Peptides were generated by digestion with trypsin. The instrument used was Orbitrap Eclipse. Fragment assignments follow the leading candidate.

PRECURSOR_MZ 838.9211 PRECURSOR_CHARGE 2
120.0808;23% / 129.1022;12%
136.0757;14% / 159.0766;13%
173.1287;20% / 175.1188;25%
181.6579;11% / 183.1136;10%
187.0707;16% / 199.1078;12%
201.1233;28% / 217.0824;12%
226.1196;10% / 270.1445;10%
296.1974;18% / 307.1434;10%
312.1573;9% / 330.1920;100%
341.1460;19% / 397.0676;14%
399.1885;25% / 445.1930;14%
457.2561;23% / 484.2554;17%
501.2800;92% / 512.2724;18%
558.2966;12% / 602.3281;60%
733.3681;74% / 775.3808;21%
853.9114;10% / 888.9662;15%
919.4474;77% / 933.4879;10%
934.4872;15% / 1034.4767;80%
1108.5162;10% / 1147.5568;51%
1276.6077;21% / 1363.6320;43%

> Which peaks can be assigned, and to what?
175.1188 = y1 +R | 501.2800 = y4 +PQT | 602.3281 = y5 +T | 733.3681 = y6 +M | 919.4474 = y7 +W | 1034.4767 = y8 +D | 1147.5568 = y9 +L | 1276.6077 = y10 +E | 1363.6320 = y11 +S | 201.1233 = b2 +IS | 484.2554 = y4-NH3 | 183.1136 = b2-H2O | 296.1974 = b3-H2O | 512.2724 = b5-H2O | 173.1287 = a2 | 199.1078 = internal-TP | 217.0824 = internal-SE | 226.1196 = internal-PQ | 445.1930 = internal-SELD

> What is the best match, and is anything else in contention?
ISISELDWMTPQTR (confident)